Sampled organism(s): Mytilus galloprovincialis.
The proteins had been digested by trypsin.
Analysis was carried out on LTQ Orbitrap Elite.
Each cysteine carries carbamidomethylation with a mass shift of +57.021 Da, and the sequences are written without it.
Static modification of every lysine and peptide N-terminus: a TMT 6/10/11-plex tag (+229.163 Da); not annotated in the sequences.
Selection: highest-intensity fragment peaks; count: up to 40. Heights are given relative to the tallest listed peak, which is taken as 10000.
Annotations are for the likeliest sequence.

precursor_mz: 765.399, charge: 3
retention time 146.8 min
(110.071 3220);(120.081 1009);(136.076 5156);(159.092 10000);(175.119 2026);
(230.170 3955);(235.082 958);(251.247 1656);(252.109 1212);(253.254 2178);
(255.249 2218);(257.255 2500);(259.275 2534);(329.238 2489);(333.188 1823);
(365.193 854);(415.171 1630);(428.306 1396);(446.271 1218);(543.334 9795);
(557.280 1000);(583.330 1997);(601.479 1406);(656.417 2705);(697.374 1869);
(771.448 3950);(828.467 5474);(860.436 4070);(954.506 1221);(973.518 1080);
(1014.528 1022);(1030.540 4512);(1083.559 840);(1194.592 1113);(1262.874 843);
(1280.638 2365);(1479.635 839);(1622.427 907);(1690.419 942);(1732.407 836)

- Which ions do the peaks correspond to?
    175.119 y1 +R
  333.188 y3 +SA
  446.271 y4 +I
  583.330 y5 +H
  697.374 y6 +N
  860.436 y7 +Y
  973.518 y8 +I
  1030.540 y9 +G
  1280.638 y11 +SY
  329.238 b1 +V
  428.306 b2 +V
  543.334 b3 +D
  656.417 b4 +L
  771.448 b5 +N[Deamidated]
  828.467 b6 +G
  1083.559 b8-H2O
  252.109 internal NH
  365.193 internal NHI
  415.171 internal YNH
  110.071 imm. H
  136.076 imm. Y
  159.092 imm. W
  230.170 cleaved tag

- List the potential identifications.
  1) VVDLN[Deamidated]GWSYGIYNHISAR - 0.99